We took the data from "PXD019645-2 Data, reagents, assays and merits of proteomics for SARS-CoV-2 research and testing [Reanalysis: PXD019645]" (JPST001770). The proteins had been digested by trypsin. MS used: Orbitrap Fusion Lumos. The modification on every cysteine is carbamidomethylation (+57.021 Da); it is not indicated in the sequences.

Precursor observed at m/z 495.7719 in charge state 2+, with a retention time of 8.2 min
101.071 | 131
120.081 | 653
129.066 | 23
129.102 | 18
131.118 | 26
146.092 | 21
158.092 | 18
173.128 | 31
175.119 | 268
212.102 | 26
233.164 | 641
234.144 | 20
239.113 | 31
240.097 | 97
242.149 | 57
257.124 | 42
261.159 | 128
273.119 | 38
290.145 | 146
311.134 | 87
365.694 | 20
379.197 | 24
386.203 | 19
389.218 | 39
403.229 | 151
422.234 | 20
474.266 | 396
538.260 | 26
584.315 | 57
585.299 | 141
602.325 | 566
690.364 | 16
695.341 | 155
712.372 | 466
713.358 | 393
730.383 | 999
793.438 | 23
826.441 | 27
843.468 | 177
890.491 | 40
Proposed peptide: FLQQALDR, probability 99%
Formula: C44H71N13O13
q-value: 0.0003
Order taken from the database: none
Ion assignments: 101.071 imm. Q | 120.081 imm. F | 158.092 y1-NH3+ | 175.119 y1+ | 233.164 a2+ | 242.149 int. LQ | 257.124 int. QQ | 261.159 b2+ | 273.119 y2-NH3+ | 290.145 y2+ | 365.694 y6++ | 386.203 y3-NH3+ | 389.218 b3+ | 403.229 y3+ | 422.234 y7++ | 474.266 y4+ | 584.315 y5-H2O+ | 585.299 y5-NH3+ | 602.325 y5+ | 712.372 y6-H2O+ | 713.358 y6-NH3+ | 730.383 y6+ | 826.441 y7-NH3+ | 843.468 y7+